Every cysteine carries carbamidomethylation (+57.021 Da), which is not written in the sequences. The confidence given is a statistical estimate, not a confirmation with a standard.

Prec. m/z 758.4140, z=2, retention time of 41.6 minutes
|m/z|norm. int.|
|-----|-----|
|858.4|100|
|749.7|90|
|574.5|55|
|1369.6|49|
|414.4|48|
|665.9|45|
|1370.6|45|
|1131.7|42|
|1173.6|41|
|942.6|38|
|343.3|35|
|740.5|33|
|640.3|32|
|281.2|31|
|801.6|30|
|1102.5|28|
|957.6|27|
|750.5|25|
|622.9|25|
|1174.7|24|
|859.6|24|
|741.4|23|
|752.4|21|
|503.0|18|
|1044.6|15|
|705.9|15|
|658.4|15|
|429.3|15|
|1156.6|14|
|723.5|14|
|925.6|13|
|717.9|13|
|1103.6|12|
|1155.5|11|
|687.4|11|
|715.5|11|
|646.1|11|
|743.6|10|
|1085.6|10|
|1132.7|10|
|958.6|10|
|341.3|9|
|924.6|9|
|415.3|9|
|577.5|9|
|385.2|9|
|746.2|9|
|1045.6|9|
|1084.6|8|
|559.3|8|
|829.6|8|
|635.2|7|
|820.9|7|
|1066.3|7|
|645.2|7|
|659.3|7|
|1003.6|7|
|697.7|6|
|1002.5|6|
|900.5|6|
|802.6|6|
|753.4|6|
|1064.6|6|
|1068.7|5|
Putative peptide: TGLISSVGNLCAPVK
Estimated probability: 0.99
PTMs: only the fixed ones
Elemental formula: C65H114N18O21S
Error: +0.5 ppm
Bonds covered: 10 of 14
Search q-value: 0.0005
Order not shown by the fragments: T1-L3, P13-K15
Marked peaks:
- 343.3: y3
- 385.2: b4
- 414.4: y4
- 415.3: y4 M+1
- 559.3: b6
- 574.5: y5
- 622.9: y12^2
- 658.4: b7
- 659.3: b7 M+1
- 687.4: y6
- 715.5: b8
- 749.7: precursor-H2O^2
- 801.6: y7
- 802.6: y7 M+1
- 829.6: b9
- 858.4: y8
- 859.6: y8 M+1
- 924.6: b10-H2O
- 942.6: b10
- 957.6: y9
- 958.6: y9 M+1
- 1044.6: y10
- 1045.6: y10 M+1
- 1084.6: b11-H2O
- 1085.6: b11-NH3
- 1102.5: b11
- 1103.6: b11 M+1
- 1131.7: y11
- 1132.7: y11 M+1
- 1155.5: b12-H2O
- 1156.6: b12-NH3
- 1173.6: b12
- 1174.7: b12 M+1

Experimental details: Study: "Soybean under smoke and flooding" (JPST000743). Gel-free/label-free proteomics of soybean root including hypocotyl; protein extraction, tryptic digestion, nanoLC-MS/MS on an LTQ Orbitrap. Sample details: organism: Glycine max. Enzyme: trypsin. Tandem mass spectra were obtained on LTQ Orbitrap. Fragment tolerance: 0.5 m/z.